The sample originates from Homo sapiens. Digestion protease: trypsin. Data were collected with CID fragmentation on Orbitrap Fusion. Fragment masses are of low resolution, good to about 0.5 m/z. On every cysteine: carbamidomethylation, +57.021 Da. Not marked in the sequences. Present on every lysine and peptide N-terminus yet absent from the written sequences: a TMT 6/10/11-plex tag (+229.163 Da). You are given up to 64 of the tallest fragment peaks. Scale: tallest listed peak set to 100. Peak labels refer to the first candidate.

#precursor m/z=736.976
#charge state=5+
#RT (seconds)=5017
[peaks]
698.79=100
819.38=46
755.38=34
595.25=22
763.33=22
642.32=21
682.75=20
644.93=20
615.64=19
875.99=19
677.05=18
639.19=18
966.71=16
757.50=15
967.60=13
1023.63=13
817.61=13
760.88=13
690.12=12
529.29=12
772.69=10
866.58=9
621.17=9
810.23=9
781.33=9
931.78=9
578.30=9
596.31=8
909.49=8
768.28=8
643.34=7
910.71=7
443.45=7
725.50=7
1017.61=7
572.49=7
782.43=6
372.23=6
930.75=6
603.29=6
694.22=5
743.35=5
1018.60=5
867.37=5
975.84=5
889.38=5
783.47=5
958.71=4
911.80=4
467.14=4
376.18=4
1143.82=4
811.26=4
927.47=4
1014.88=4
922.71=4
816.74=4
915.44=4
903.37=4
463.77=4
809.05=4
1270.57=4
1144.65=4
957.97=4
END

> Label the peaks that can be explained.
467.14	y3 +EYR
595.25	y4 +Q
694.22	y5 +V
781.33	y6 +S
909.49	y7 +Q
698.79	y11++
819.38	y13++ +QL
529.29	b3 +DAI
642.32	b4 +I
743.35	b5 +T
903.37	b6 +C
1017.61	b7 +N
578.30	y4-NH3
763.33	y6-H2O
725.50	b5-H2O
866.58	y14-H2O++ or b13++
966.71	b15++ or y16-H2O++
596.31	y4 M+1
643.34	b4 M+1
1018.60	b7 M+1

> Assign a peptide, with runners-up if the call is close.
DAIITCNPEEFIVEALQLPNFQQSVQEYR (prob. 99%)

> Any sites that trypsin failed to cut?
The peptide contains none.